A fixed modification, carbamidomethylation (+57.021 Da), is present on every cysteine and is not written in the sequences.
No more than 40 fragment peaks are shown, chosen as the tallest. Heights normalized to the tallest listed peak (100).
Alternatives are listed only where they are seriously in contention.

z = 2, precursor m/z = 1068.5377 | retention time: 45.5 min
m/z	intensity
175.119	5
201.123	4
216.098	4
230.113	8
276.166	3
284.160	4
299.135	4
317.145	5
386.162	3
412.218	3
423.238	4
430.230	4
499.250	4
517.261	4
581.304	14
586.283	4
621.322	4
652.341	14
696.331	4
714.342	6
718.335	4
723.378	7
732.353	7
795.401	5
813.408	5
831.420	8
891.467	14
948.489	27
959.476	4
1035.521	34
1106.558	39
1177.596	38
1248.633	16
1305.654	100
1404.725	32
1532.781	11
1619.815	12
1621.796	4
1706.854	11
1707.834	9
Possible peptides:
- LSTQSSQVGAAASGPAAAGTFTR: 99%
Elemental formula: C89H146N28O33
Calculated mass: 2135.0607 Da
Error: +0.1 ppm
Intensity explained: 93%
Residues the ladder does not order: L1-S2, T3-Q4, P15-A16, G19-T20
Fragment annotation:
175.119	5	y1
201.123	4	b2
216.098	4	QS internal
230.113	8	TQ internal
276.166	3	y2
284.160	4	b3-H2O
299.135	4	STQ-H2O internal
317.145	5	STQ internal
386.162	3	?
412.218	3	b4-H2O
423.238	4	y3
430.230	4	b4
499.250	4	b5-H2O
517.261	4	b5
581.304	14	y5
586.283	4	b6-H2O
621.322	4	?
652.341	14	y6
696.331	4	?
714.342	6	b7-H2O
718.335	4	?
723.378	7	y7
732.353	7	b7
795.401	5	?
813.408	5	b8-H2O
831.420	8	b8
891.467	14	y9
948.489	27	y10
959.476	4	b10
1035.521	34	y11
1106.558	39	y12
1177.596	38	y13
1248.633	16	y14
1305.654	100	y15
1404.725	32	y16
1532.781	11	y17
1619.815	12	y18
1621.796	4	?
1706.854	11	y19
1707.834	9	?

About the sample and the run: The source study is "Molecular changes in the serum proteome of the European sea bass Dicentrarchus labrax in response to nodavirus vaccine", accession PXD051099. The biological material was derived from Dicentrarchus labrax. Experimental condition: material: blood serum. Enzymatic digestion was performed using trypsin. The experiment used Orbitrap Exploris 480 as its mass spectrometer.